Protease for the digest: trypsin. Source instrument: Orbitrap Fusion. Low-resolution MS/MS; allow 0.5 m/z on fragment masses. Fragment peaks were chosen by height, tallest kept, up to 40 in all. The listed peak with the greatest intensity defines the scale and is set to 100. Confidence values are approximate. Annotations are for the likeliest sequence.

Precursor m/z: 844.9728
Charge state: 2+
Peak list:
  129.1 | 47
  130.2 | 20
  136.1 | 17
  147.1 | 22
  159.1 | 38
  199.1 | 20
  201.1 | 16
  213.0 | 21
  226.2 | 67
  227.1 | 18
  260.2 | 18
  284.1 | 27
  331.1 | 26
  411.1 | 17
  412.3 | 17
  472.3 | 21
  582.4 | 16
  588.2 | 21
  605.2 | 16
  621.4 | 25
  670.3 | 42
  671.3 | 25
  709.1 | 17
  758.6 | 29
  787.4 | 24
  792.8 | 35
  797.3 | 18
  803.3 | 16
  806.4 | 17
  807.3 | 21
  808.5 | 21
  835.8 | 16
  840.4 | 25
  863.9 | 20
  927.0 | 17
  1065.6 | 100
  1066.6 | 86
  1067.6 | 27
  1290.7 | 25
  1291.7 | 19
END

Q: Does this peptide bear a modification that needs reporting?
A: No reportable modification.

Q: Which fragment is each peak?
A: 129.1 = y1-H2O; 147.1 = y1; 159.1 = immonium W; 213.0 = b2; 260.2 = y2; 670.3 = y6; 787.4 = y14++; 835.8 = precursor-H2O++; 1065.6 = y10; 1066.6 = y10 isotope; 1290.7 = y12; 1291.7 = y12 isotope

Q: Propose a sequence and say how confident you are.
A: DPWPKPGQLPLAELK, 0.99

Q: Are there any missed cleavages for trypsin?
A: No.

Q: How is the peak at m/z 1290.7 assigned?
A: Assignment for m/z 1290.7: y12, i.e. the last 12 residues (PKPGQLPLAELK), charge 1+.

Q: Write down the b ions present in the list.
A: b2.